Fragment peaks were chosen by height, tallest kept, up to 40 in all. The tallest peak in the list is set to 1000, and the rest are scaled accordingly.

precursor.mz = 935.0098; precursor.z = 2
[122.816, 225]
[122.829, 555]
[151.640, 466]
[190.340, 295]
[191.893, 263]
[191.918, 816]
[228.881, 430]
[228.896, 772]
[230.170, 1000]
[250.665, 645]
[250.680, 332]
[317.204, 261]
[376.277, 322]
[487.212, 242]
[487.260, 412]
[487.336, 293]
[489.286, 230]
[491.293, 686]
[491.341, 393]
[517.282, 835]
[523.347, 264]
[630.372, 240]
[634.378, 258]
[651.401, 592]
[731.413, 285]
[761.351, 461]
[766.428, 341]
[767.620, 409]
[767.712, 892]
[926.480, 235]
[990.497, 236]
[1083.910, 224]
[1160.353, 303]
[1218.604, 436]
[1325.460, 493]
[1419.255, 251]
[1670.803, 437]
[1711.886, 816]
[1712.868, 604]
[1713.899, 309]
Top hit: [TMT6plex]-SAEITSGDLDQFK[TMT6plex], 99%
Modified residues: a TMT 6/10/11-plex tag on the N-terminus and a TMT 6/10/11-plex tag on K13
Molecular formula: C76[13C]8H135N17[15N]2O28
Monoisotopic mass: 1867.9933 Da
Precursor error: +6.3 ppm
Cleavages seen: 9 of 12
Precursor neutral mass: 1868.005 Da
Residues the ladder does not order: A2-E3, S6-D8
Identified fragments: 230.170 = intact tag | 317.204 = b(1)+ | 376.277 = y(1)+ | 489.286 = a(3)+ | 517.282 = b(3)+ | 523.347 = y(2)+ | 630.372 = b(4)+ | 634.378 = y(3)-NH3+ | 651.401 = y(3)+ | 731.413 = b(5)+ | 766.428 = y(4)+ | 926.480 = p-NH3++ | 990.497 = b(8)+ | 1218.604 = b(10)+

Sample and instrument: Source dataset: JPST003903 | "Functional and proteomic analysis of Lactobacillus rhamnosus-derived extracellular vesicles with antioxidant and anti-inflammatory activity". Sample organism: Lacticaseibacillus rhamnosus. The study compares the proteomes of naturally secreted extracellular vesicles (EVs) and artificially generated cell-derived vesicles (CDVs) from a water kefir isolate of Lactobacillus rhamnosus. The vesicle types were also compared in antioxidant and anti-inflammatory cell assays. Six samples were TMT 6-plex labelled and pooled into one LC-MS/MS run. Recorded for this sample: strain: BS-Pro-8 (KCTC 15876BP); material: bacterial vesicles (extracellular vesicles and cell-derived vesicles, pooled); method: TMT 6-plex, nano-LC C18, Orbitrap Exploris 480; tmt channels: extracellular vesicles and cell-derived vesicles. The proteins were cleaved with trypsin. Fragmented using HCD.